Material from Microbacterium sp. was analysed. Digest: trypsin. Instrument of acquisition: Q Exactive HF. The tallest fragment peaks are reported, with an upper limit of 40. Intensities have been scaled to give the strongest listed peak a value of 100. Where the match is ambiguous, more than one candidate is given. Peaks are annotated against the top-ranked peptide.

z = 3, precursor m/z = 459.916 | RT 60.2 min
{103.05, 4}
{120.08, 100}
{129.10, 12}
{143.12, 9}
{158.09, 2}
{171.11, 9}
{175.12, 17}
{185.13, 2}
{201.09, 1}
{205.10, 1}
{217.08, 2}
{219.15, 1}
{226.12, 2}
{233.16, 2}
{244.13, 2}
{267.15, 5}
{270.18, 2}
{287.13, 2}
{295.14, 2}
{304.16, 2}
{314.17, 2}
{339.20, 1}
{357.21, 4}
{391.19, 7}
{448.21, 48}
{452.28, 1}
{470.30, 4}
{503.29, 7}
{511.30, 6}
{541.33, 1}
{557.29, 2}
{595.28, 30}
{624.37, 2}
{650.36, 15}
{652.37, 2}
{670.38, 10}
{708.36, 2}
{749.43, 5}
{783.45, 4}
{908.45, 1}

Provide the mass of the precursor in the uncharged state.
First m/z − 1.00728, then × 3: 1376.726 Da.

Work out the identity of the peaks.
175.12 y1, 304.16 y2, 391.19 y3, 448.21 y4, 595.28 y5, 708.36 y6, 908.45 y8, 357.21 b3, 470.30 b4, 541.33 b5, 670.38 b6, 783.45 b7, 158.09 y1-NH3, 287.13 y2-NH3, 339.20 b3-H2O, 452.28 b4-H2O, 652.37 b6-H2O, 185.13 int. LA, 201.09 int. AE, 205.10 int. FG, 217.08 int. SE, 244.13 int. DK, 314.17 int. LAE, 120.08 immonium F

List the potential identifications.
1. LDKLAEIFGSER [0.99]

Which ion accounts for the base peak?
m/z 120.08 is due to immonium F, that is, the immonium ion of phenylalanine.